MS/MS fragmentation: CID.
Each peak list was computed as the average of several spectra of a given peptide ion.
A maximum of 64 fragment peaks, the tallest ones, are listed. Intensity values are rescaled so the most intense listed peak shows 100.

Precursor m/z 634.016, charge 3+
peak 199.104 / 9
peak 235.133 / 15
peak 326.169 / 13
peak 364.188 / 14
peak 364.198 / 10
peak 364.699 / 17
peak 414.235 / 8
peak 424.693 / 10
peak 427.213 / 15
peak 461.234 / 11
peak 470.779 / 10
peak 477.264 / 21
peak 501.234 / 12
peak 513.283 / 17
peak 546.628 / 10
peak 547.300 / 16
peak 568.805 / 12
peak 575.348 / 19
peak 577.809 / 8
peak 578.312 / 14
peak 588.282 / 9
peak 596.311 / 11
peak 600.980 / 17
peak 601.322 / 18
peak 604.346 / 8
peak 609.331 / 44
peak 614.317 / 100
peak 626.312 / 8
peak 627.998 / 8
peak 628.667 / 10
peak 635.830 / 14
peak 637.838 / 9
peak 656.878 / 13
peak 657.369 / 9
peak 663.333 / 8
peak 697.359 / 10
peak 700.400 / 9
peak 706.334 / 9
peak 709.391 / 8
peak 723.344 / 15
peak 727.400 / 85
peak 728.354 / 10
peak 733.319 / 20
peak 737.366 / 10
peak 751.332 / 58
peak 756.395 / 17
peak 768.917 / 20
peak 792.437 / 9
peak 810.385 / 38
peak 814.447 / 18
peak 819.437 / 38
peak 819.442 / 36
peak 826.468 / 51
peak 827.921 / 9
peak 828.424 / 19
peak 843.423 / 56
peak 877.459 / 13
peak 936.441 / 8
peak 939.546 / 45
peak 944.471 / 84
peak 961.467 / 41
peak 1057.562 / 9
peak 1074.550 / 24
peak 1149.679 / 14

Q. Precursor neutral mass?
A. Using (m/z − 1.00728) × 3, the mass is 1899.026 Da.

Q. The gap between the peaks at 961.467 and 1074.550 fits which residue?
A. They sit 113.083 apart, and that matches leucine or isoleucine (L/I) (residue mass 113.084).

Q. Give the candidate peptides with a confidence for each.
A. VYTHSYPLLVLHSSGVK
ID confidence: 99%
Alternatives: nothing close

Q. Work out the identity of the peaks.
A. 477.264 y5, 614.317 y6, 727.400 y7, 364.198 y7²⁺, 826.468 y8, 939.546 y9, 1149.679 y11, 575.348 y11²⁺, 656.878 y12²⁺, 700.400 y13²⁺, 768.917 y14²⁺, 819.442 y15²⁺, 546.628 y15³⁺, 600.980 y16³⁺, 364.188 b3, 501.234 b4, 588.282 b5, 751.332 b6, 424.693 b7²⁺, 961.467 b8, 1074.550 b9, 827.921 b15²⁺, 877.459 b16²⁺, 596.311 y6-H2O, 709.391 y7-H2O, 733.319 b6-H2O, 578.312 b10-H2O²⁺, 723.344 a6, 627.998 p-H2O³⁺, 461.234 internal SYPL, 601.322 y16³⁺ 13C, 657.369 y12²⁺ 13C